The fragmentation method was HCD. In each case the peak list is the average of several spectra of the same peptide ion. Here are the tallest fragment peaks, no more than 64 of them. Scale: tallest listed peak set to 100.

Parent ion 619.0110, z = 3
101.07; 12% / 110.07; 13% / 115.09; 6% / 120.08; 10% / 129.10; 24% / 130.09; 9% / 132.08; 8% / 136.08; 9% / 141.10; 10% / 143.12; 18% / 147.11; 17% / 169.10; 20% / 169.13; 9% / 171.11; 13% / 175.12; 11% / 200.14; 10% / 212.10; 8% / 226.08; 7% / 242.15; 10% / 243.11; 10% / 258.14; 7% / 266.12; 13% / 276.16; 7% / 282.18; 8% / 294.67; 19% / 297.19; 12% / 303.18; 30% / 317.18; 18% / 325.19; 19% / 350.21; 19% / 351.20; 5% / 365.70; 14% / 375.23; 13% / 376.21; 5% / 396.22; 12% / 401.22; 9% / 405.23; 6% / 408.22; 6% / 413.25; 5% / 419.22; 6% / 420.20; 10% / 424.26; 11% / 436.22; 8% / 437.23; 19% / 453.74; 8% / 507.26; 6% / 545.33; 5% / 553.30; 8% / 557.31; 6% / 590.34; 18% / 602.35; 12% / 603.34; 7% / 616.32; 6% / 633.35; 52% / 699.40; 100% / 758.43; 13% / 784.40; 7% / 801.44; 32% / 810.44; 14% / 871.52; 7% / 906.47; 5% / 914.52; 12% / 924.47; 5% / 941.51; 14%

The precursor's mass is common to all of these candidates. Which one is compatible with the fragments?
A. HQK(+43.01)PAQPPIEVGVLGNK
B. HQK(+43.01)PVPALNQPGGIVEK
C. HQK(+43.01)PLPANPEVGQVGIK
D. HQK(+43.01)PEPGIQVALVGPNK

HQK(+43.01)PVPALNQPGGIVEK, labeled B. Count the b and y ions that match: 4 for A, 16 for B, 4 for C and 3 for D.

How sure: fairly high
Lower-ranked matches: (+43.01)-HQKPVPALNQPGGIVEK: very low
Marked peaks, assuming the first: 101.07 is imm Q; 110.07 is imm H; 129.10 is y(1)-18; 130.09 is y(1)-17; 141.10 is int PA-28; 143.12 is int GI-28; 147.11 is y(1); 169.10 is int PA; 171.11 is int GI; 212.10 is int PGG; 243.11 is int NQ; 258.14 is y(2)-18; 266.12 is b(2); 276.16 is y(2); 282.18 is int PAL; 317.18 is b(5)^2+; 325.19 is int PGGI; 350.21 is y(7)^2+; 365.70 is b(6)^2+; 375.23 is y(3); 396.22 is int PALN; 401.22 is b(7)^2+; 405.23 is y(8)-18^2+; 419.22 is b(3)-18; 420.20 is b(3)-17; 424.26 is int PGGIV; 437.23 is b(3); 545.33 is y(5); 553.30 is int PGGIVE; 602.35 is y(6); 616.32 is b(5)-17; 633.35 is b(5); 699.40 is y(7); 784.40 is b(7)-17; 801.44 is b(7); 810.44 is y(8)-17; 914.52 is b(8); 924.47 is y(9)-17; 941.51 is y(9)